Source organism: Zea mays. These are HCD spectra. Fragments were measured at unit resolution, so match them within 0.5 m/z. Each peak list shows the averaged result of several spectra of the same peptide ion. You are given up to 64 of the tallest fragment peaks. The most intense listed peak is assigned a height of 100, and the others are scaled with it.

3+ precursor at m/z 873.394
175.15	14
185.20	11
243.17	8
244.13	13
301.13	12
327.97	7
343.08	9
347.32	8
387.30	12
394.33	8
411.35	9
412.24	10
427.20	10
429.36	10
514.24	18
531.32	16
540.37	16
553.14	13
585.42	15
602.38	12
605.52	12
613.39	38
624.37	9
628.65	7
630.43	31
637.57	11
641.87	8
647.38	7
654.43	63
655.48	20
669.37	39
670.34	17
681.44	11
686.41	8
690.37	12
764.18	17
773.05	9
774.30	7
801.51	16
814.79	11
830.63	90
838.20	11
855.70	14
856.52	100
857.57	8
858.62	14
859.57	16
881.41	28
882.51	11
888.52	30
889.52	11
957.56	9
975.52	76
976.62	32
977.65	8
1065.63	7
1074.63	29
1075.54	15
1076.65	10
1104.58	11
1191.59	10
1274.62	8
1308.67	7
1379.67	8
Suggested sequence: SSDHLEPDPSGSTSM[+15.9949]VSSFPQQGPK
Match probability: 99%
Theoretical neutral mass: 2617.1602 Da; Share of listed intensity explained: 50%; Cleavages seen: 15 of 24; Order taken from the database: D3-H4, L5-E6, P7-D8, P9-S10, G11-S12, S14-M15, P20-Q21, P24-K25
Identified fragments: 175.15 -> b(2), 244.13 -> y(2), 301.13 -> y(3), 327.97 -> y(6)²⁺, 411.35 -> y(4)-H2O, 412.24 -> y(4)-NH3, 427.20 -> b(4), 429.36 -> y(4), 540.37 -> b(5) or y(5)-NH3, 605.52 -> b(12)²⁺, 654.43 -> y(6), 655.48 -> y(6) M+1, 669.37 -> b(6), 670.34 -> b(6) M+1, 690.37 -> b(14)-H2O²⁺, 773.05 -> b(15)²⁺, 801.51 -> y(7), 881.41 -> b(8), 882.51 -> b(8) M+1, 888.52 -> y(8), 889.52 -> y(8) M+1, 957.56 -> y(9)-H2O, 975.52 -> y(9), 976.62 -> y(9) M+1, 1065.63 -> b(10), 1074.63 -> y(10), 1075.54 -> y(10) M+1, 1104.58 -> b(11)-H2O, 1191.59 -> b(12)-H2O, 1308.67 -> y(12), 1379.67 -> b(14)-H2O